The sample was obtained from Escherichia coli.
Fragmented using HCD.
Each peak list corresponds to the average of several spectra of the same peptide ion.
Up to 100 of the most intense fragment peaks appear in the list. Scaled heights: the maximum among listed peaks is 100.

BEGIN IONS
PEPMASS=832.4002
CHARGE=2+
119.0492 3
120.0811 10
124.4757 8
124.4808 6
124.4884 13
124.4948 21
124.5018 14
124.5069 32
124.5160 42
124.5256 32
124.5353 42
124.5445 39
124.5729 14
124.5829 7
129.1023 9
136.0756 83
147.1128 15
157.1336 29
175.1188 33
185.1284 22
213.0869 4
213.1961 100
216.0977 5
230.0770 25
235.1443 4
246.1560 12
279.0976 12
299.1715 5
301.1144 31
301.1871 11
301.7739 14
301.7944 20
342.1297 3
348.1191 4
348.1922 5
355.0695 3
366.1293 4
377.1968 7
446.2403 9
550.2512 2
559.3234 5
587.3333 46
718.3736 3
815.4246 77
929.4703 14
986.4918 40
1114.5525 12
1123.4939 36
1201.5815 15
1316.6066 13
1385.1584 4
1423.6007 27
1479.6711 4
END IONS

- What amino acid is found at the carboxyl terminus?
  Arginine, written R.

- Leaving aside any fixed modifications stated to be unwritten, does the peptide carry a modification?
  No, nothing to report.

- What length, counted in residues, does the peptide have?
  15 residues in total.

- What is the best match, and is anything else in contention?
  ALYDSQGNPMPLMAR
Match probability: 99%

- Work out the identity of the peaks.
  175.1188 = y1 +R, 246.1560 = y2 +A, 377.1968 = y3 +M, 587.3333 = y5 +PL, 718.3736 = y6 +M, 815.4246 = y7 +P, 929.4703 = y8 +N, 986.4918 = y9 +G, 1114.5525 = y10 +Q, 1201.5815 = y11 +S, 1316.6066 = y12 +D, 1479.6711 = y13 +Y, 185.1284 = b2 +AL, 348.1922 = b3 +Y, 550.2512 = b5 +DS, 157.1336 = a2, 348.1191 = internal-YDS-H2O, 366.1293 = internal-YDS, 136.0756 = imm. Y

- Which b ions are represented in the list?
  b2, b3 and b5.

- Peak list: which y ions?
  y1, y2, y3, y5, y6, y7, y8, y9, y10, y11, y12 and y13.

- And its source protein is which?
  Uncharacterized protein YcbJ (ycbJ, P0AB03), residues 32 to 46.